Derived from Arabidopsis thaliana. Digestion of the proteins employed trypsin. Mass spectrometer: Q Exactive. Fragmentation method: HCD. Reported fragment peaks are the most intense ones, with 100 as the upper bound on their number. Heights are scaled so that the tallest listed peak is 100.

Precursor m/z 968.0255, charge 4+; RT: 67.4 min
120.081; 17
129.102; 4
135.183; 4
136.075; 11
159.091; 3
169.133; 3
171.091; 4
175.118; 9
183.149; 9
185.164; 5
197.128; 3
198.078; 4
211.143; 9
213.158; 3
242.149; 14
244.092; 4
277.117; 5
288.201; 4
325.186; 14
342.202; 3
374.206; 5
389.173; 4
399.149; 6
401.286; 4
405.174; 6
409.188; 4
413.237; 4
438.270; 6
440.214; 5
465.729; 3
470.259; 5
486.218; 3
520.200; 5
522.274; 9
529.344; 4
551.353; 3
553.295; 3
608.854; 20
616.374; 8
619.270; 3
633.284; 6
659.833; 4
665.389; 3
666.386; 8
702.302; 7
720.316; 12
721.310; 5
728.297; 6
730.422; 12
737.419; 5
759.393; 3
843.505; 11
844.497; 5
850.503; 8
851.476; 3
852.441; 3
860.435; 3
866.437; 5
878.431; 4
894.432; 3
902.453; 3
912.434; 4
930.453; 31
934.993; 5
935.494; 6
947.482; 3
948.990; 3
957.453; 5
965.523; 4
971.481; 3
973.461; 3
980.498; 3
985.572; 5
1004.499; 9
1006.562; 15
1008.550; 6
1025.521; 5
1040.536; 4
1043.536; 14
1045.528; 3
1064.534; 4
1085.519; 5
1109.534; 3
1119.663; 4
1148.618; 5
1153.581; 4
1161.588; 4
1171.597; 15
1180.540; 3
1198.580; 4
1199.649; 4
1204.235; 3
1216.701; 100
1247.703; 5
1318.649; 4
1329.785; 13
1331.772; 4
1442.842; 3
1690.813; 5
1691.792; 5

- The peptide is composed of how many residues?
  Residues: 34.

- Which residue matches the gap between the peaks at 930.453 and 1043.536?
  The gap equals 113.083 and corresponds to leucine or isoleucine (L/I), which has a residue mass of 113.084.

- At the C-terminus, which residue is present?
  Arginine, i.e. R.

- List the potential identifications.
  {"TPTADFSPILQFEQDPVQILDALLPLYLNSQILR": "near certain, 98%"}

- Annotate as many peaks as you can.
  175.118 → y1
288.201 → y2
401.286 → y3
529.344 → y4
616.374 → y5
730.422 → y6
843.505 → y7
1006.562 → y8
1119.663 → y9
1216.701 → y10
608.854 → y10^2
1329.785 → y11
665.389 → y11^2
486.218 → b5
633.284 → b6
720.316 → b7
930.453 → b9
1043.536 → b10
1171.597 → b11
1318.649 → b12
1690.813 → b15
702.302 → b7-H2O
912.434 → b9-H2O
1025.521 → b10-H2O
1153.581 → b11-H2O
902.453 → a9
169.133 → int. PV-CO
183.149 → int. PI-CO
197.128 → int. PV
211.143 → int. PI
242.149 → int. LQ
244.092 → int. QD
277.117 → int. FE
325.186 → int. PVQ
342.202 → int. ILD
374.206 → int. PLY
405.174 → int. QFE
413.237 → int. ILDA
438.270 → int. PVQI
440.214 → int. QDPV
470.259 → int. QILD
520.200 → int. FEQD
551.353 → int. PVQIL
619.270 → int. PTADFS
120.081 → F immonium
136.075 → Y immonium

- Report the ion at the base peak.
  It is y10 at m/z 1216.701: the last 10 residues (PLYLNSQILR), charge 1+.

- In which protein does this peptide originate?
  ATP synthase gamma chain 1, chloroplastic (ATPC1, Q01908), residues 282 to 315 (other genes whose proteins hold it: 2).